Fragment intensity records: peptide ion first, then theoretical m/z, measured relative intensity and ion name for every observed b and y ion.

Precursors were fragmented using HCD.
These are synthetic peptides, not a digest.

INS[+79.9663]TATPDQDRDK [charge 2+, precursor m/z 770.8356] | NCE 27
147.1128 [50] y1
228.1343 [110] b2
262.1397 [40] y2
395.1326 [70] b3
418.2408 [130] y3
487.7305 [20] y8++
496.1803 [10] b4
533.2678 [40] y4
567.2174 [40] b5
573.7729 [100] y10++
640.2693 [20] b11++
657.2721 [140] y11++
661.3264 [250] y5
668.2651 [70] b6
697.7828 [30] b12++
714.2936 [120] y12++
776.3533 [20] y6
873.4061 [1000] y7
880.3448 [80] b8
974.4537 [330] y8
1045.4908 [190] y9
1123.4303 [40] b10
1146.5386 [130] y10
1279.5315 [20] b11
1313.5369 [30] y11
1394.5583 [30] b12

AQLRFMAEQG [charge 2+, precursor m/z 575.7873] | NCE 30
200.1030 [300] b2
204.0979 [300] y2
313.1870 [40] b3
333.1405 [20] y3
374.2021 [70] b6++
404.1776 [30] y4
409.7207 [100] b7++
469.2881 [120] b4
474.2420 [130] b8++
616.3566 [90] b5
747.3970 [510] b6
818.4341 [720] b7
838.3876 [50] y7
947.4767 [1000] b8
951.4717 [150] y8

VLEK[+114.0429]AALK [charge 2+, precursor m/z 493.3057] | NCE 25
147.1128 [160] y1
213.1598 [350] b2
260.1969 [70] y2
331.2340 [40] y3
342.2024 [30] b3
387.2294 [50] y6++
402.2711 [90] y4
443.7715 [270] y7++
584.3402 [30] b4
644.4090 [190] y5
655.3774 [30] b5
726.4145 [30] b6
773.4516 [1000] y6
839.4985 [80] b7
886.5356 [200] y7

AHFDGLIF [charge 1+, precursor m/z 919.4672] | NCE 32
209.1033 [900] b2
279.1703 [30] y2
356.1717 [460] b3
471.1987 [230] b4
528.2201 [350] b5
641.3042 [1000] b6
754.3882 [310] b7
848.4301 [60] y7

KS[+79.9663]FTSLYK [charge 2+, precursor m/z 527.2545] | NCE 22
147.1128 [824] y1
296.1006 [216] b2
310.1761 [490] y2
423.2602 [157] y3
510.2922 [157] y4
611.3399 [235] y5
744.3328 [334] b6
758.4083 [589] y6
907.3961 [530] b7
925.4067 [1000] y7

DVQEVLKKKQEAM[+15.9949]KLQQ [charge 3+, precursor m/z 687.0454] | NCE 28
147.0764 [1000] y1
215.1026 [625] b2
275.1350 [250] y2
343.1612 [500] b3
472.2038 [625] b4
534.8242 [250] b9++
560.2950 [250] y9++
571.2722 [375] b5
598.8535 [250] b10++
624.3425 [250] y10++
663.3748 [375] b11++
688.3900 [500] y11++
734.3865 [125] y6
744.9319 [750] y12++
794.4662 [625] y13++
836.4586 [125] b14++
858.9875 [875] y14++
863.4291 [125] y7
893.0005 [250] b15++
923.0168 [625] y15++
957.0298 [500] b16++

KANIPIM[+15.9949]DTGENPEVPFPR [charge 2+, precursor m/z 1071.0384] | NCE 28
272.1717 [111] y2
314.1823 [111] b3
427.2664 [722] b4
516.2929 [556] y4
615.3613 [222] y5
637.4032 [56] b6
841.4567 [278] y7
857.9089 [278] y15++
899.4655 [111] b8
914.4509 [56] y16++
955.4996 [167] y8
1141.5636 [56] y10
1242.6113 [222] y11
1300.6201 [56] b12
1357.6383 [111] y12
1625.7839 [167] b15
1714.8105 [1000] y15

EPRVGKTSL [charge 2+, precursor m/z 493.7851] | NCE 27
132.1019 [40] y1
219.1339 [160] y2
270.1505 [50] b5++
320.1816 [30] y3
380.7374 [20] y7++
384.7218 [50] b7++
428.2378 [140] b8++
429.2638 [1000] y8++
505.2980 [20] y5
604.3665 [20] y6
667.3886 [110] b6
768.4363 [70] b7

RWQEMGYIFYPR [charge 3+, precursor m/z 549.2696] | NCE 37
175.1190 [160] y1
272.1717 [280] y2
343.1877 [40] b2
366.1683 [10] b5++
394.6790 [10] b6++
435.2350 [260] y3
471.2463 [100] b3
582.3035 [1000] y4
600.2889 [380] b4
695.3875 [360] y5
731.3293 [80] b5
788.3508 [590] b6
858.4509 [70] y6
915.4723 [170] y7
951.4141 [340] b7
1046.5128 [20] y8
1064.4982 [30] b8

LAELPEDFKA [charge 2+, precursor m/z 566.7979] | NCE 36
185.1284 [980] b2
218.1499 [210] y2
314.1711 [670] b3
353.6740 [150] y6++
365.2183 [250] y3
427.2551 [30] b4
480.2453 [150] y4
609.2878 [90] y5
706.3406 [1000] y6
819.4247 [170] y7
948.4673 [130] y8
1019.5044 [140] y9

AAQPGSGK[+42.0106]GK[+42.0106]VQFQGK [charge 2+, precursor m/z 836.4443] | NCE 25
143.0815 [30] b2
204.1343 [40] y2
271.1401 [60] b3
332.1928 [20] y3
479.2613 [40] y4
512.2463 [10] b6
607.3198 [50] y5
701.3779 [1000] y13++
706.3882 [40] y6
739.3734 [30] b8
765.4072 [80] y14++
933.5153 [60] y8
966.5003 [20] b10
1065.5687 [20] b11
1103.6207 [10] y9
1160.6422 [30] y10
1193.6273 [20] b12
1247.6743 [20] y11
1304.6957 [20] y12
1340.6957 [10] b13
1401.7485 [180] y13
1468.7543 [10] b14

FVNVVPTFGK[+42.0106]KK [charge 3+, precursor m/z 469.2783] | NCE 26
147.1128 [30] y1
247.1441 [250] b2
325.2052 [10] y5++
361.1870 [80] b3
424.2554 [520] y7++
445.3133 [10] y3
460.2554 [40] b4
473.7896 [370] y8++
502.3347 [110] y4
523.3239 [80] y9++
559.3239 [30] b5
580.3453 [660] y10++
629.8795 [140] y11++
649.4032 [70] y5
750.4509 [60] y6
847.5036 [1000] y7
946.5720 [160] y8

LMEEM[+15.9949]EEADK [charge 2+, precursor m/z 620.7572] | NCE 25
147.1128 [50] y1
245.1318 [370] b2
262.1397 [60] y2
333.1768 [70] y3
369.6524 [10] y6++
374.1744 [80] b3
462.2195 [50] y4
498.6949 [60] y8++
503.2170 [30] b4
564.2152 [260] y9++
591.2620 [70] y5
650.2524 [10] b5
738.2974 [120] y6
867.3400 [230] y7
908.3376 [20] b7
979.3747 [50] b8
996.3826 [1000] y8
1094.4016 [20] b9
1127.4231 [200] y9

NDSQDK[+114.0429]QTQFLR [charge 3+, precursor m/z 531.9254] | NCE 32
175.1190 [340] y1
230.0771 [410] b2
282.1686 [20] y4++
288.2030 [240] y2
317.1092 [70] b3
332.6925 [20] y5++
401.6699 [20] b6++
435.2714 [820] y3
445.1678 [20] b4
517.7907 [60] y7++
560.1947 [60] b5
563.3300 [630] y4
575.3042 [40] y8++
664.3777 [1000] y5
682.8495 [120] y10++
740.3630 [70] y11++
792.4363 [490] y6
802.3326 [50] b6
930.3912 [30] b7
1034.5741 [70] y7
1149.6011 [140] y8